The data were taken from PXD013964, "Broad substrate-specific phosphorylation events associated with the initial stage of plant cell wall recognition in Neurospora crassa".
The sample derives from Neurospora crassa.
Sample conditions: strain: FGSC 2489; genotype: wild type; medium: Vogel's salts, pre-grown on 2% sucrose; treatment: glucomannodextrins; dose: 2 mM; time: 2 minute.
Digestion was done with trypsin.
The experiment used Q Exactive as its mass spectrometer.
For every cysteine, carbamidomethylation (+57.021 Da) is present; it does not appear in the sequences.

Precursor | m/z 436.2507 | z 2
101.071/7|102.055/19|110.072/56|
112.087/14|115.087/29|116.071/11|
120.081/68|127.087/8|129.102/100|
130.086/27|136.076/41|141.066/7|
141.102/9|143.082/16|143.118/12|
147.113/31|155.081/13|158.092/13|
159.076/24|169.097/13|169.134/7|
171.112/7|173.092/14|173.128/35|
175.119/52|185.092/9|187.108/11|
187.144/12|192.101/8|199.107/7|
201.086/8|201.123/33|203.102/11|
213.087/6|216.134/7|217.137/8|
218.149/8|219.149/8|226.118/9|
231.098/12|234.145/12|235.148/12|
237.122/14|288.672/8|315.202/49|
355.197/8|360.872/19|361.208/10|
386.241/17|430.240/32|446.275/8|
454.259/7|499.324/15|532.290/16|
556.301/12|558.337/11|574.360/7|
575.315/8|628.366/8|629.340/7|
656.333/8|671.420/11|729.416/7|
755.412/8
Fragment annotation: 129.102 (y1-18), 315.202 (y3), 201.123 (y2-17), 147.113 (y1), 115.087 (a2), 130.086 (y1-17), 102.055 (immonium E), 386.241 (y4), 143.082 (b2), 499.324 (y5), 226.118 (b3-18), 218.149 (y2), 628.366 (y6), 729.416 (y7), 216.134 (a3)
First choice: AATEIAPAK
Estimated confidence: very high
Elemental formula: C38H66N10O13 | Monoisotopic mass: 870.4811 Da | Share of listed intensity explained: 34% | Source protein: Large ribosomal subunit protein uL22 (rpl-17, Q9HE25) | Observed mass: 870.487 Da | Cleavage: one end was not made by the enzyme